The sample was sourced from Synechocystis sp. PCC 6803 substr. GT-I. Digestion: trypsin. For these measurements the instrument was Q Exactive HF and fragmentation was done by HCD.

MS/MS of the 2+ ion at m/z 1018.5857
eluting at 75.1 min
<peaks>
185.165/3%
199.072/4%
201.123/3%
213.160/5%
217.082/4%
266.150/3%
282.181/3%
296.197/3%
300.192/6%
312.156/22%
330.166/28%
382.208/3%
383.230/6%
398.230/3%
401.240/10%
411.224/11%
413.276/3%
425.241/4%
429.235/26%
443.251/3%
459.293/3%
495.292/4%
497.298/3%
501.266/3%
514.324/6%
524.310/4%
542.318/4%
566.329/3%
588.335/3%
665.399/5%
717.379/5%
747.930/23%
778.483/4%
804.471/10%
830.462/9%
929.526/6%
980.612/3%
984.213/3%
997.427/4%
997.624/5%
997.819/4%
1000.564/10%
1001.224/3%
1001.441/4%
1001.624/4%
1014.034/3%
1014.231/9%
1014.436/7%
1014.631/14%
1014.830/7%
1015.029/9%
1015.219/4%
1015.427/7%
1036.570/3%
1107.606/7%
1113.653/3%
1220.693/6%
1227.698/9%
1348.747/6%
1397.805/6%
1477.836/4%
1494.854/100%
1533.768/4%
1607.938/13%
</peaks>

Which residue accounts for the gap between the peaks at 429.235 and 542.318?
With a residue mass of 113.084, leucine or isoleucine (L/I) matches the gap of 113.083.

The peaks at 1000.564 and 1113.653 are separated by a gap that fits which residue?
Gap: 113.089 | Match: leucine or isoleucine (L/I) | Residue mass: 113.084

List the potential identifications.
ESLVLPGLNLAVLEEALQK
Confidence in the match: 99%
Other possibilities: none

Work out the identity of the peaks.
1494.854 y14 | 330.166 b3 | 429.235 b4 | 747.930 y14^2 | 312.156 b3-H2O | 1607.938 y15 | 411.224 b4-H2O | 401.240 a4 | 804.471 y15^2 | 1000.564 y9 | 830.462 y7 | 1227.698 y11 | 300.192 internal SLV | 514.324 a5 | 929.526 y8 | 1397.805 y13 | 717.379 y6 | 213.160 internal LV | 495.292 internal PGLNL | 542.318 b5 | 524.310 b5-H2O | 199.072 b2-H2O | 1477.836 y14-NH3 | 217.082 b2 | 382.208 internal PGLN | 185.165 internal LV-CO | 1113.653 y10 | 459.293 y4 | 588.335 y5 | 566.329 internal PGLNLA | 282.181 internal SLV-H2O | 201.123 internal SL | 413.276 internal SLVL

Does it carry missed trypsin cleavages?
No site was missed.